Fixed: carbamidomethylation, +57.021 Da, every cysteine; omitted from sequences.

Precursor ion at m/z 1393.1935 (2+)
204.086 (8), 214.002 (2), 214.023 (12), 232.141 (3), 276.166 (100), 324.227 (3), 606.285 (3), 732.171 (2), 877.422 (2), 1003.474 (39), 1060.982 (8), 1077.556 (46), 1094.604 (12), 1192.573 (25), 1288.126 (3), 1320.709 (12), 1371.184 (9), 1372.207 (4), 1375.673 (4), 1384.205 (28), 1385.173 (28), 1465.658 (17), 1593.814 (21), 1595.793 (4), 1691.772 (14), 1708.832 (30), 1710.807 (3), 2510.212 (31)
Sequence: LPLLVEDASRPEGTDDSLATVSQDTR, 90%
Monoisotopic mass: 2784.3777 Da
Cleavages seen: 11 of 25
Protein: Aspartate--tRNA ligase, cytoplasmic (DPMN_074193, A0A9D3YEV3)
Residues: 179-204
Taxon: Dreissena polymorpha
Stretches of unproven order: L1-P2, L4-E6, A8-R10, P11-E12, G13-D15, S17-L18, A19-V21, S22-D24, T25-R26
Peak assignments:
  276.166 y2
  606.285 y5
  877.422 y8
  1077.556 y10
  1192.573 y11
  1465.658 y14
  1691.772 y16
  1003.474 y19(2+)
  1060.982 y20(2+)
  1288.126 y24(2+)
  324.227 b3
  1094.604 b10
  1320.709 b12
  1593.814 b15
  1708.832 b16
  2510.212 b24
  1384.205 prec-H2O(2+)

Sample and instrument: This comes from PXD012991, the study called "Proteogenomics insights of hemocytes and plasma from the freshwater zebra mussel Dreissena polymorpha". Sampled organism(s): Dreissena polymorpha. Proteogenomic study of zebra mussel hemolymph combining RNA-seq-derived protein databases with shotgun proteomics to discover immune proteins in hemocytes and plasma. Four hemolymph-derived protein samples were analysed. Digestion enzyme: trypsin. Instrument = Q Exactive.